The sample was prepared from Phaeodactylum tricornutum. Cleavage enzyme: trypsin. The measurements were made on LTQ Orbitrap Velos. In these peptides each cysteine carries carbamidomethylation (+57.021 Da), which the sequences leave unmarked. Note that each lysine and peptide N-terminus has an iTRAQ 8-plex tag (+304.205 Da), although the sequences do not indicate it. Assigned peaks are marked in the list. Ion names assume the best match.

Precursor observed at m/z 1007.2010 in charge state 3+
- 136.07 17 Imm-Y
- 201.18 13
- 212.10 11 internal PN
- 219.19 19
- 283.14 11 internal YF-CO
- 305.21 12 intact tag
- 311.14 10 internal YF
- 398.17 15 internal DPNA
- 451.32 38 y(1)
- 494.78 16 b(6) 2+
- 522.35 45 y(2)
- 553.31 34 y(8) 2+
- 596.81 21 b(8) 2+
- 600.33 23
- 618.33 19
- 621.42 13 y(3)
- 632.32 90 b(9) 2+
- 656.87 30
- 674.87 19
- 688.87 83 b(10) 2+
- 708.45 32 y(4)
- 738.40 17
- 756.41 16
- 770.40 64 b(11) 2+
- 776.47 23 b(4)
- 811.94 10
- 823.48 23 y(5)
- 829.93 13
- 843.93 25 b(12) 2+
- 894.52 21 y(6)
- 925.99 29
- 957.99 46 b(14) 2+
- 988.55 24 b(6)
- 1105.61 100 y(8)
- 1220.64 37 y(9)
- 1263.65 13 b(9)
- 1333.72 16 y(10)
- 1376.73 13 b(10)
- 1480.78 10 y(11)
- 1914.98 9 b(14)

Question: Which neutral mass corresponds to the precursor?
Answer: 3018.581 Da, calculated as (m/z − 1.00728) × 3.

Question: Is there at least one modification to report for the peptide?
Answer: Yep: oxidation on M7.

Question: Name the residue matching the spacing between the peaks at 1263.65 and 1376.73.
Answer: Subtraction gives 113.08, which matches the residue mass of leucine or isoleucine (L/I) (113.08).

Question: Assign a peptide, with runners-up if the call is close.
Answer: RAPFPDM(+15.99)GAIYFLDPNADSVAK 99%

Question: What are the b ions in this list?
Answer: b4, b6, b8, b9, b10, b11, b12 and b14.